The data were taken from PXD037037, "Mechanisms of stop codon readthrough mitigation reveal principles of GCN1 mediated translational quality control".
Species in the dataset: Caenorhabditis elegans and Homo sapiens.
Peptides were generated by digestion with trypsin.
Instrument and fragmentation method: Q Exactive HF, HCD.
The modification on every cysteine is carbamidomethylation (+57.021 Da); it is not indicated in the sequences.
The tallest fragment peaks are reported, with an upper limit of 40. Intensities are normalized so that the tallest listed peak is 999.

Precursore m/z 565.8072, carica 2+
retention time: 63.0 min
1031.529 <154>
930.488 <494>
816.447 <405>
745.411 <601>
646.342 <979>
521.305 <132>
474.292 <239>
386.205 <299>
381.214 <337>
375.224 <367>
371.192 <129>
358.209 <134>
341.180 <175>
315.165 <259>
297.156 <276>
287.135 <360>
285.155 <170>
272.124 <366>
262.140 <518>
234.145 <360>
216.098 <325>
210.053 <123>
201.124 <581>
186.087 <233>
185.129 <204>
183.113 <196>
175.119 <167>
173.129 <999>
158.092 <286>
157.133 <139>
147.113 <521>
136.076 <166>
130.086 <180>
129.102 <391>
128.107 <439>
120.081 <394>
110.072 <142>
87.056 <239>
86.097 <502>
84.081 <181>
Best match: VTNAVGDVIDK, probability 99%
Modified residues: none
Theoretical neutral mass: 1129.5979 Da
Precursor mass error: +1.7 ppm
Explained intensity: 79%
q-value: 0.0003
Precursor neutral mass: 1129.600 Da
Stretches of unproven order: G6-D7
Fragment matches: a2 173.129 | y6 646.342 | y7 745.411 | b2 201.124 | y1 147.113 | y2 262.140 | immonium L/I 86.097 | y9 930.488 | y8 816.447 | y1-H2O 129.102 | y3 375.224 | int. VGD 272.124 | int. TNA 287.135 | int. TN 216.098 | b4 386.205 | int. NA-CO 158.092 | b3-H2O 297.156 | b3 315.165 | y4 474.292 | immonium N 87.056 | int. NA 186.087 | b2-H2O 183.113 | immonium K-NH3 84.081 | y1-NH3 130.086 | int. NAV 285.155 | y10 1031.529 | a4 358.209 | int. VGDV 371.192